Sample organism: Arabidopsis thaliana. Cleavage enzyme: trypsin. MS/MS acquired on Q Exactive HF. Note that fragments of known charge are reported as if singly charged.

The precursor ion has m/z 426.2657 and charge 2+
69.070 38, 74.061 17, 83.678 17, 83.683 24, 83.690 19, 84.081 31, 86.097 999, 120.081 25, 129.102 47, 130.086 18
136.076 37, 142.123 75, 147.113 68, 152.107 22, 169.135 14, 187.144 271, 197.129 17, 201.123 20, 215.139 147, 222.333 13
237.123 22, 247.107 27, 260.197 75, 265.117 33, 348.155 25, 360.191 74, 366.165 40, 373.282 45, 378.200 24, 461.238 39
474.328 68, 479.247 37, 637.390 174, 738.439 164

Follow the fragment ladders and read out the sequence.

The neutral mass calculated from the precursor m/z 426.2657 and charge 2+ is 850.517 Da.

y series, C-terminal end first, starting from the mass of water plus a proton (19.018):
y1 147.113: +128.095 = K
y2 260.197: +113.084 = L/I
y3 373.282: +113.085 = L/I
y4 474.328: +101.046 = T
y5 637.390: +163.062 = Y
y6 738.439: +101.049 = T
Delta (MH+ - last y): 113.09 = L/I

b ions, from the N-terminus, starting at a proton (1.007):
b2 215.139: +214.132 = a gap, perhaps L/I + T
b3 378.200: +163.061 = Y
b4 479.247: +101.047 = T
How far from the last b ion to MH+ minus water? 354.27 = a gap that this step does not resolve

Matched peptide: ITYTLIK. Calculated mass: 850.516 Da. Telling L from I takes more than these masses.

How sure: 99%
Peak annotations:
147.11: y1
260.20: y2
373.28: y3
474.33: y4
637.39: y5
738.44: y6
215.14: b2
378.20: b3
479.25: b4
129.10: y1-H2O
130.09: y1-NH3
197.13: b2-H2O
360.19: b3-H2O
461.24: b4-H2O
187.14: a2
237.12: int(TY-CO)
247.11: int(TY-H2O)
265.12: int(TY)
348.16: int(TYT-H2O)
366.17: int(TYT)
74.06: T immonium
84.08: K-NH3 immonium
86.10: L/I immonium
136.08: Y immonium